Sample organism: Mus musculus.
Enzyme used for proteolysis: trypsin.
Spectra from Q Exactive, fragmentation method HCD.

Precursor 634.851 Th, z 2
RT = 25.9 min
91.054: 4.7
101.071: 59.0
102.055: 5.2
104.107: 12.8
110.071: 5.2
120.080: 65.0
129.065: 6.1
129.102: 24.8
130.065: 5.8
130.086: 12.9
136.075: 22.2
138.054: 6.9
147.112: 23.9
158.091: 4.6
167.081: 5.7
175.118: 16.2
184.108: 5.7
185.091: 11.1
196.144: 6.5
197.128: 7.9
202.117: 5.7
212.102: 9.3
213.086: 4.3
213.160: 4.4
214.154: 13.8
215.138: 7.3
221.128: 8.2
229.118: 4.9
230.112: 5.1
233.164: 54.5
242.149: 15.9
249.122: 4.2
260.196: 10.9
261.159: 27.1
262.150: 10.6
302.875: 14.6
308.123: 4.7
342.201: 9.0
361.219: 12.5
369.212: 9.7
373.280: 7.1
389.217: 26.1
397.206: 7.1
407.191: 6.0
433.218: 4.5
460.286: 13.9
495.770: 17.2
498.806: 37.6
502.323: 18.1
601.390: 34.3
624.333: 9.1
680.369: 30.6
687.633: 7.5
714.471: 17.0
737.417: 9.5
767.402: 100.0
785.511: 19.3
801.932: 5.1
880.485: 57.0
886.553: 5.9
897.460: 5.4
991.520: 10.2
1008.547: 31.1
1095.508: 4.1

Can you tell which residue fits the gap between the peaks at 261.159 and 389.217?
The two peaks differ by 128.058; this matches glutamine (Q), residue mass 128.059.

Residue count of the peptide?
A total of 11 residues.

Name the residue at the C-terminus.
It is arginine (R).

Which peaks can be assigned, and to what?
767.402 [y_7], 120.080 [immonium F], 101.071 [immonium Q], 880.485 [y_8], 233.164 [a_2], 1008.547 [y_9], 680.369 [y_6], 261.159 [b_2], 389.217 [b_3], 136.075 [immonium Y], 495.770 [y_9-18^2], 175.118 [y_1], 242.149 [int(LQ)], 460.286 [y_4], 214.154 [int(LQ-28)], 361.219 [y_3], 262.150 [y_2], 991.520 [y_9-17], 407.191 [int(SGYV)], 308.123 [int(SGY)], 158.091 [y_1-17]

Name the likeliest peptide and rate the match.
FLQISGYVVSR
Probability correct: 0.99